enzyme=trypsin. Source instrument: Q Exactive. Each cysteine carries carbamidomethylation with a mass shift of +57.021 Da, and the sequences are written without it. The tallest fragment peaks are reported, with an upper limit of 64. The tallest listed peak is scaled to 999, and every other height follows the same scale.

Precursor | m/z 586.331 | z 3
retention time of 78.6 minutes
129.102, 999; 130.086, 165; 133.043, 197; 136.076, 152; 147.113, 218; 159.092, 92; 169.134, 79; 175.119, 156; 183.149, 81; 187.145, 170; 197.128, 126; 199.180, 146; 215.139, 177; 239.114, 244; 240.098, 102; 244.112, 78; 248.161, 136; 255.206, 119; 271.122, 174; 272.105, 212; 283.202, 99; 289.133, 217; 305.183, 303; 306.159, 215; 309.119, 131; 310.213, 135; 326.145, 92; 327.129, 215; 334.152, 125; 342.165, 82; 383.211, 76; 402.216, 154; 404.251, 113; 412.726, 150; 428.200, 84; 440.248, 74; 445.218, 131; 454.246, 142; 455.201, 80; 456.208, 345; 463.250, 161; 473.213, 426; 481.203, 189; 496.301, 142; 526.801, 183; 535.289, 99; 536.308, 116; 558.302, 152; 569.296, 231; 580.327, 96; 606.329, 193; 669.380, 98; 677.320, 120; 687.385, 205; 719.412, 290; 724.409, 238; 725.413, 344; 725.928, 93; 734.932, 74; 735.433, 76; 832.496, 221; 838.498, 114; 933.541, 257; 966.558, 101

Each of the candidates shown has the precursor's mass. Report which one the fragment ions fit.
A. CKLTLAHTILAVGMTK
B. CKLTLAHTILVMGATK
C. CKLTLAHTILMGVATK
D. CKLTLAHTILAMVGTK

D (CKLTLAHTILAMVGTK). Ion types: b and y; matched: 13 for A, 12 for B, 12 for C and 15 for D.

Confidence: high
Labelled peaks:
129.102: y1-18
305.183: y3
719.412: y7
933.541: y9
832.496: y8
147.113: y1
289.133: b2
272.105: b2-17
687.385: b6
133.043: a1
606.329: y6
526.801: y10-18^2
271.122: b2-18
130.086: y1-17
463.250: b8^2
402.216: b3
412.726: b7^2
454.246: b8-18^2
248.161: y2
404.251: y4
535.289: y5
669.380: b6-18
580.327: parent-18^3
725.928: y14-18^2
735.433: y14^2 M+1
734.932: y14^2